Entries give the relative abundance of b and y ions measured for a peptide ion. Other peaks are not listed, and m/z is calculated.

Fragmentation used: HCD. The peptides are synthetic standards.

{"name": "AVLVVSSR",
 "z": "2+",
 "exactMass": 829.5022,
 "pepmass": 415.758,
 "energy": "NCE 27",
 "mz": [171.113, 175.119, 262.151, 284.197, 330.706, 349.183, 383.265, 448.251, 547.320, 660.404],
 "intensity": [46, 5, 2, 30, 5, 19, 7, 93, 66, 100],
 "label": ["b2", "y1", "y2", "b3", "y6 2+", "y3", "b4", "y4", "y5", "y6"]}

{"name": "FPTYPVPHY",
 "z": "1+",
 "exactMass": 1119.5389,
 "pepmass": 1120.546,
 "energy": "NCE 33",
 "mz": [245.128, 319.140, 346.176, 416.193, 509.239, 515.261, 606.292, 612.314, 705.361, 775.377, 876.425, 939.472, 973.478],
 "intensity": [5, 20, 7, 100, 13, 3, 6, 24, 20, 10, 3, 5, 4],
 "label": ["b2", "y2", "b3", "y3", "b4", "y4", "b5", "y5", "b6", "y6", "y7", "b8", "y8"]}

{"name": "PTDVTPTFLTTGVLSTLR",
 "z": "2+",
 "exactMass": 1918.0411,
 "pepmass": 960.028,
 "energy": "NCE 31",
 "mz": [175.119, 199.108, 314.135, 413.203, 476.283, 514.251, 589.367, 611.304, 703.406, 745.457, 753.930, 846.504, 859.420, 947.552, 1060.636, 1207.704, 1308.752, 1405.805, 1506.853, 1605.921, 1720.948],
 "intensity": [6, 12, 53, 35, 4, 37, 7, 3, 4, 8, 5, 7, 4, 22, 16, 8, 8, 100, 24, 6, 4],
 "label": ["y1", "b2", "b3", "b4", "y4", "b5", "y5", "b6", "y13 2+", "y7", "y14 2+", "y8", "b8", "y9", "y10", "y11", "y12", "y13", "y14", "y15", "y16"]}

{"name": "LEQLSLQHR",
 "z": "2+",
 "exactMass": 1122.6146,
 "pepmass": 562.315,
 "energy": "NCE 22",
 "mz": [175.119, 243.134, 312.178, 371.193, 440.236, 441.251, 484.277, 505.773, 553.320, 571.309, 640.353, 684.393, 753.437, 812.451, 881.495, 949.510, 1010.538],
 "intensity": [15, 39, 20, 59, 22, 100, 19, 43, 64, 9, 86, 5, 55, 6, 51, 11, 4],
 "label": ["y1", "b2", "y2", "b3", "y3", "y7 2+", "b4", "y8 2+", "y4", "b5", "y5", "b6", "y6", "b7", "y7", "b8", "y8"]}

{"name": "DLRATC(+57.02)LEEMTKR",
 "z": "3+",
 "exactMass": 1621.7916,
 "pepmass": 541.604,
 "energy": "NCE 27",
 "mz": [175.119, 229.118, 268.155, 332.676, 359.171, 397.197, 404.262, 415.713, 453.739, 480.234, 535.302, 557.304, 664.345, 717.335, 793.387, 830.419, 959.461],
 "intensity": [86, 69, 20, 34, 24, 24, 30, 25, 23, 19, 96, 33, 100, 93, 65, 45, 25],
 "label": ["y1", "b2", "y4 2+", "y5 2+", "b6 2+", "y6 2+", "y3", "b7 2+", "y7 2+", "b8 2+", "y4", "b5", "y5", "b6", "y6", "b7", "b8"]}

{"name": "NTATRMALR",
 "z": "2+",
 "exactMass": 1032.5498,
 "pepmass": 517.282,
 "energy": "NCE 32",
 "mz": [175.119, 216.098, 287.135, 288.203, 323.694, 359.240, 373.684, 374.218, 388.183, 409.737, 460.261, 490.281, 544.284, 675.324, 746.361, 818.466, 859.445],
 "intensity": [100, 45, 6, 7, 3, 9, 4, 4, 3, 9, 11, 20, 6, 5, 19, 2, 61],
 "label": ["y1", "b2", "b3", "y2", "y5 2+", "y3", "b7 2+", "y6 2+", "b4", "y7 2+", "y8 2+", "y4", "b5", "b6", "b7", "y7", "b8"]}

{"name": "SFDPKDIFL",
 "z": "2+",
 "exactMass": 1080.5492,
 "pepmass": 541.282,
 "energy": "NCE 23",
 "mz": [132.102, 235.108, 279.170, 350.135, 366.718, 402.200, 424.232, 475.735, 497.766, 635.376, 690.309, 732.429, 803.393, 847.456, 950.462],
 "intensity": [57, 43, 34, 35, 1, 2, 3, 7, 2, 3, 7, 76, 100, 66, 88],
 "label": ["y1", "b2", "y2", "b3", "y6 2+", "b7 2+", "y7 2+", "b8 2+", "y8 2+", "y5", "b6", "y6", "b7", "y7", "b8"]}

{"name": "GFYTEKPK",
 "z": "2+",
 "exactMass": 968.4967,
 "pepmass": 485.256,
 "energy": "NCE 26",
 "mz": [147.113, 205.097, 244.166, 251.155, 301.679, 368.160, 372.261, 383.211, 456.745, 469.208, 501.303, 598.251, 602.351, 726.346, 765.414, 823.398],
 "intensity": [8, 40, 19, 2, 1, 13, 13, 92, 13, 7, 25, 4, 87, 2, 100, 2],
 "label": ["y1", "b2", "y2", "y4 2+", "y5 2+", "b3", "y3", "y6 2+", "y7 2+", "b4", "y4", "b5", "y5", "b6", "y6", "b7"]}

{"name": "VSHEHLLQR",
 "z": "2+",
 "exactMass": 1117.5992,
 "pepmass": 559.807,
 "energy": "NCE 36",
 "mz": [175.119, 303.178, 324.167, 333.706, 398.227, 416.262, 453.209, 466.757, 510.273, 529.346, 590.268, 666.405, 703.352, 795.447, 932.506, 1019.538],
 "intensity": [22, 13, 17, 5, 6, 21, 13, 53, 50, 29, 5, 100, 4, 79, 13, 6],
 "label": ["y1", "y2", "b3", "y5 2+", "y6 2+", "y3", "b4", "y7 2+", "y8 2+", "y4", "b5", "y5", "b6", "y6", "y7", "y8"]}

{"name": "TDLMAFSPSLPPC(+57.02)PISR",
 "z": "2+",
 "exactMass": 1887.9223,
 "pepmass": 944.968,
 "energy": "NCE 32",
 "mz": [175.119, 217.082, 262.151, 330.166, 461.206, 472.288, 532.244, 562.300, 679.312, 729.371, 826.424, 939.508, 1026.540, 1123.593, 1210.625, 1357.693, 1428.730, 1559.771],
 "intensity": [3, 7, 5, 23, 3, 12, 8, 2, 5, 7, 100, 5, 4, 87, 47, 29, 18, 2],
 "label": ["y1", "b2", "y2", "b3", "b4", "y4", "b5", "y10 2+", "b6", "y6", "y7", "y8", "y9", "y10", "y11", "y12", "y13", "y14"]}

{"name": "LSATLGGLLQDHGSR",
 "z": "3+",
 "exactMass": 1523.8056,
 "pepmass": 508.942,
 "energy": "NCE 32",
 "mz": [175.119, 201.123, 228.619, 262.151, 272.160, 319.172, 350.162, 373.208, 406.704, 456.231, 463.246, 491.757, 520.268, 571.258, 576.810, 627.333, 662.852, 699.317, 706.368, 812.401, 925.485, 982.506, 1039.528, 1152.612],
 "intensity": [16, 28, 3, 3, 5, 19, 4, 6, 17, 37, 7, 20, 100, 27, 41, 27, 23, 41, 17, 40, 7, 13, 48, 8],
 "label": ["y1", "b2", "y4 2+", "y2", "b3", "y3", "y6 2+", "b4", "y7 2+", "y4", "y8 2+", "y9 2+", "y10 2+", "y5", "y11 2+", "y12 2+", "y13 2+", "y6", "y14 2+", "y7", "y8", "y9", "y10", "y11"]}

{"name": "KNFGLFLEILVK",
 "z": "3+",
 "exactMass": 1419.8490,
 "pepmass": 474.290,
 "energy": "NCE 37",
 "mz": [147.113, 246.181, 359.265, 390.214, 447.235, 472.349, 560.319, 601.392, 707.388, 714.476, 861.544, 949.514],
 "intensity": [86, 70, 49, 27, 31, 53, 100, 58, 38, 45, 10, 11],
 "label": ["y1", "y2", "y3", "b3", "b4", "y4", "b5", "y5", "b6", "y6", "y7", "b8"]}

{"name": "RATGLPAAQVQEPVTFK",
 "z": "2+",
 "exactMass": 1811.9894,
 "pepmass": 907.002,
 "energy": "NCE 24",
 "mz": [147.113, 294.181, 395.229, 483.280, 499.299, 591.350, 611.831, 667.389, 720.393, 738.426, 760.415, 833.949, 848.451, 866.484, 947.520, 965.553, 1093.611, 1222.654, 1314.705, 1418.775, 1519.823, 1666.891],
 "intensity": [12, 25, 44, 9, 35, 81, 14, 8, 12, 12, 13, 9, 12, 28, 13, 27, 25, 100, 16, 32, 14, 9],
 "label": ["y1", "y2", "y3", "b10 2+", "b5", "y5", "b12 2+", "b7", "y6", "b8", "b15 2+", "b16 2+", "y7", "b9", "y8", "b10", "b11", "b12", "y12", "b14", "b15", "b16"]}

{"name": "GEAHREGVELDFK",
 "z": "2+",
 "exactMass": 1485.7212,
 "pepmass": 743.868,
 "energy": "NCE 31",
 "mz": [147.113, 187.071, 258.108, 294.181, 369.170, 395.167, 409.208, 418.704, 468.737, 483.225, 522.292, 539.767, 551.268, 597.281, 615.317, 650.836, 651.335, 670.815, 680.311, 715.357, 737.333, 750.403, 807.425, 836.401, 936.467, 965.444, 1078.528, 1092.568, 1193.555, 1229.627, 1300.664, 1340.623],
 "intensity": [28, 4, 1, 100, 1, 4, 16, 3, 4, 18, 11, 7, 6, 75, 5, 22, 20, 16, 7, 1, 3, 1, 3, 8, 5, 23, 10, 3, 84, 1, 1, 9],
 "label": ["y1", "b2", "b3", "y2", "b7 2+", "b4", "y3", "b8 2+", "y8 2+", "b9 2+", "y4", "b10 2+", "b5", "b11 2+", "y10 2+", "y11 2+", "y5", "b12 2+", "b6", "y12 2+", "b7", "y6", "y7", "b8", "y8", "b9", "b10", "y9", "b11", "y10", "y11", "b12"]}